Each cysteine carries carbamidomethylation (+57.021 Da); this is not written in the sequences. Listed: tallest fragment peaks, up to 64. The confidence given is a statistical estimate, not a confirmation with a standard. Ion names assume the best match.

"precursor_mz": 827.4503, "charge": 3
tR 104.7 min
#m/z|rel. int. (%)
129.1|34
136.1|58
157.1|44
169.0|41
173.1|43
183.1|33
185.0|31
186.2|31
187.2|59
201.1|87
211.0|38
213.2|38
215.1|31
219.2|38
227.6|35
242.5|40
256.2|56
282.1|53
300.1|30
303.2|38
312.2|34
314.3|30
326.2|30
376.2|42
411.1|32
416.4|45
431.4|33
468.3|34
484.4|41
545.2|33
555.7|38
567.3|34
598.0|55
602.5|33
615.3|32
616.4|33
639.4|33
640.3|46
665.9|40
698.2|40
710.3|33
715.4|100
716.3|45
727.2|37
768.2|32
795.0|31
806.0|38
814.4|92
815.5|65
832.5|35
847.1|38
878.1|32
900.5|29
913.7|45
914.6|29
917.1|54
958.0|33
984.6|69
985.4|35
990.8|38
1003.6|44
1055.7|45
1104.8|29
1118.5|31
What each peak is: b(2) at 187.2; a(3) at 256.2; y(3) at 303.2; y(4) at 416.4; b(5) at 468.3; y(5) at 545.2; b(6) at 567.3; y(15)++ at 698.2; y(7) at 715.4; y(7) M+1 at 716.3; y(8) at 814.4; y(9) at 913.7; y(9) M+1 at 914.6; y(19)++ at 958.0; y(10) at 984.6; y(10) M+1 at 985.4; y(11) at 1055.7; b(23)++ at 1118.5
Sequence: VSPLAVQMIM[Oxidation]PNGAAAVVGLELGAR, 50% or VSPLAVQM[Oxidation]IMPNGAAAVVGLELGAR, 50%
Localization is not certain.
Protein's organism: Mycolicibacterium smegmatis; Observed mass: 2479.329 Da

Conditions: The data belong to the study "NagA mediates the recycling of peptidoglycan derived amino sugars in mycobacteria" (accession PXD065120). The specimen is from Mycolicibacterium smegmatis. Sample conditions: material: whole cells; medium: Middlebrook 7H9; time: mid-exponential phase (OD600 0.8); genotype: nagA deletion mutant. Digestion was done with trypsin. Instrument of acquisition: Orbitrap Fusion. Fragment masses are of low resolution, good to about 0.5 m/z.